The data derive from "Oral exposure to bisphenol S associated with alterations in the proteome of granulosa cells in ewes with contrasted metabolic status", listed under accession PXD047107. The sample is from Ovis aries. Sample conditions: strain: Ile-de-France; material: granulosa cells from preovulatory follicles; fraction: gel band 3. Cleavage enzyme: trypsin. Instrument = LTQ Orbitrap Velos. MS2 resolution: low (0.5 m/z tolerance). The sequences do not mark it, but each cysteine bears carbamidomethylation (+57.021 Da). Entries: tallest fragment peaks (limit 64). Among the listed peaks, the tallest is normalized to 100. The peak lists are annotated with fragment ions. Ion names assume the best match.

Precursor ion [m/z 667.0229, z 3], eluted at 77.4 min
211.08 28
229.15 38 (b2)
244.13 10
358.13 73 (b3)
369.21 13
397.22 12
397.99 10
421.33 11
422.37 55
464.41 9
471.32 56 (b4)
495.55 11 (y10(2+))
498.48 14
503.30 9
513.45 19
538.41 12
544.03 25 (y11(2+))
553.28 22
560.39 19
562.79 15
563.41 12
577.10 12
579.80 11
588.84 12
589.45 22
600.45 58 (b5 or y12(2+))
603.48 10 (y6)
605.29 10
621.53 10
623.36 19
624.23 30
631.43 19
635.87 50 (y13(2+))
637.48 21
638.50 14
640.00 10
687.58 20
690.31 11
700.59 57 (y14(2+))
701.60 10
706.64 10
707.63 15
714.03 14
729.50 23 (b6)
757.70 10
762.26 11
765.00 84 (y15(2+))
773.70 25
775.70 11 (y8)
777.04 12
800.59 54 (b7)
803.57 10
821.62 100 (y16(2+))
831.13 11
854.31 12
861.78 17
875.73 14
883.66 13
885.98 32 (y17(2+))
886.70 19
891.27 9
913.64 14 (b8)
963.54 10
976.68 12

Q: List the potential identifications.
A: [Acetyl]-SVELEEALPLTTAEGAAKK (very high)

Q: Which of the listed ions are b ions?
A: b2, b3, b4, b6, b7 and b8.

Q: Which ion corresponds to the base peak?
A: Ion y16(2+) is the peak at m/z 821.62: the last 16 residues (LEEALPLTTAEGAAKK), charge 2+.

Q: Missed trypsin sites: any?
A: missed=1; after K18.